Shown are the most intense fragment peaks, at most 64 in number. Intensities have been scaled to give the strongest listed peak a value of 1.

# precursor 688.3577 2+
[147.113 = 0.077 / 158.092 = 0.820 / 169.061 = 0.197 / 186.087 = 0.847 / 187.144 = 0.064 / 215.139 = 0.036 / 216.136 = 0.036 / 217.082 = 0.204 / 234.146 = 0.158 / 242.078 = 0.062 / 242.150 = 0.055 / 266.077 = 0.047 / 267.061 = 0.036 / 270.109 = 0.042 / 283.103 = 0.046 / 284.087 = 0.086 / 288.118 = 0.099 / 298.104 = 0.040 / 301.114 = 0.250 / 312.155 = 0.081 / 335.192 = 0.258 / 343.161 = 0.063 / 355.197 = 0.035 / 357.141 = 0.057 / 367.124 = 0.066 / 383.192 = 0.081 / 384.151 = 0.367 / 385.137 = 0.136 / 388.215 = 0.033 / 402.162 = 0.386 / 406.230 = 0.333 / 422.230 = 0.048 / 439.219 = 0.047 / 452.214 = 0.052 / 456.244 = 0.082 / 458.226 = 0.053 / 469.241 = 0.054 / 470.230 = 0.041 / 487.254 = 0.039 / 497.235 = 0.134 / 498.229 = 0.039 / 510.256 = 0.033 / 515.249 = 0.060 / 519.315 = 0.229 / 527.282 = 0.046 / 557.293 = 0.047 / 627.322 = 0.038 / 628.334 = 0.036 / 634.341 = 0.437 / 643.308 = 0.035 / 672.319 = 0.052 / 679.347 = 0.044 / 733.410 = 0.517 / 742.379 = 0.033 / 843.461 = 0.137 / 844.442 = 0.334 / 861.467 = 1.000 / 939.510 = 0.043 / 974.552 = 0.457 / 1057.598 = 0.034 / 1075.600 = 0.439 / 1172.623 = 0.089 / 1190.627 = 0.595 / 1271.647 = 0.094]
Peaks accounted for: [(147.113, "y1"), (158.092, "a2"), (169.061, "b2-NH3"), (186.087, "b2"), (187.144, "int TI-CO"), (215.139, "int TI"), (216.136, "y2-H2O"), (217.082, "int DT"), (234.146, "y2"), (242.150, "int IQ"), (270.109, "int ADT-H2O"), (283.103, "b3-H2O"), (284.087, "b3-NH3"), (288.118, "int ADT"), (301.114, "b3"), (335.192, "y3"), (343.161, "int QVD"), (384.151, "b4-H2O"), (385.137, "b4-NH3"), (388.215, "y4-H2O"), (402.162, "b4"), (406.230, "y4"), (422.230, "y8-H2O++"), (456.244, "int IQVD"), (458.226, "int DTIQ"), (487.254, "a5"), (497.235, "b5-H2O"), (515.249, "b5"), (519.315, "y5"), (634.341, "y6"), (643.308, "b6"), (679.347, "p-H2O++"), (733.410, "y7"), (742.379, "b7"), (843.461, "y8-H2O"), (844.442, "y8-NH3"), (861.467, "y8"), (974.552, "y9"), (1057.598, "y10-H2O"), (1075.600, "y10"), (1172.623, "y11-H2O"), (1190.627, "y11")]
Candidates, best first: {"NADTIQVDIATSK": "very strong, 99%"}
Molecular formula: C57H98N16O23
Theoretical neutral mass: 1374.6991 Da
Precursor mass error: +1.3 ppm
Cleavages seen: 11 of 12
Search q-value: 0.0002
Observed mass: 1374.701 Da
Stretches of unproven order: N1-A2

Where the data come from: Organisms in this study: Ramazzottius varieornatus and Hypsibius exemplaris. Conditions of this sample: material: storage cells; treatment: starved 48 h. The digestion used trypsin. The measurements used Orbitrap Exploris 480 as the mass spectrometer and HCD for fragmentation.